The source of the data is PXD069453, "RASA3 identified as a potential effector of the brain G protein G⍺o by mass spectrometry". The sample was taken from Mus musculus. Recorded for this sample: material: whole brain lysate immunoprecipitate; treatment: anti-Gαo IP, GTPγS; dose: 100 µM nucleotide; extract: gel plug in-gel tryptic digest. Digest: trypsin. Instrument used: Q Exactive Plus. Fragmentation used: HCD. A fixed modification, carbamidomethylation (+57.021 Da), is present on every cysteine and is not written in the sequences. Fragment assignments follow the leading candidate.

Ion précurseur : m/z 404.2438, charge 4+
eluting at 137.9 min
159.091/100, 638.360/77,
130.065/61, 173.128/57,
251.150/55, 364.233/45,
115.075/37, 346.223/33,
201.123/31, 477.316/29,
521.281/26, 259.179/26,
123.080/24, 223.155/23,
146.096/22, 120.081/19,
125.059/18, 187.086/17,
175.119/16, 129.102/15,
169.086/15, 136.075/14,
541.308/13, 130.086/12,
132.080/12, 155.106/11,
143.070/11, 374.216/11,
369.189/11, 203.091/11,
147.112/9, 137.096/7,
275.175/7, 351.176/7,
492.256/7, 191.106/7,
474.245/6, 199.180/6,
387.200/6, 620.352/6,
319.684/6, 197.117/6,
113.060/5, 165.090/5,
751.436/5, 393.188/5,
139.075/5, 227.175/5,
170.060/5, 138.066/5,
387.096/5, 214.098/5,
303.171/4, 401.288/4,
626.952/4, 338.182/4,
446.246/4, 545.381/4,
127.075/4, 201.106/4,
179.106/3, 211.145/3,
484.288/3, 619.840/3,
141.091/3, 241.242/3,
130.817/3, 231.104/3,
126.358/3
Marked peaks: y1 +K at 147.112 | y4 +HTV at 484.288 | y5 +G at 541.308 | y6 +P at 638.360 | y6^2+ at 319.684 | b2 +HL at 251.150 | b3 +I at 364.233 | b4 +L at 477.316 | y1-H2O at 129.102 | y1-NH3 at 130.086 | y6-H2O at 620.352 | b3-H2O at 346.223 | a2 at 223.155 | internal HTV at 338.182 | internal LWS-H2O at 369.189 | internal LWS at 387.200 | internal PGHT at 393.188 | internal PGHTV at 492.256 | imm. W at 159.091
Putative IDs: {"HLILWSLLPGHTVK": "99%"}
Modified residues: none
Theoretical neutral mass: 1612.9453 Da
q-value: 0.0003
Protein: Rho guanine nucleotide exchange factor 11 (Arhgef11, Q68FM7)
Organism: Mus musculus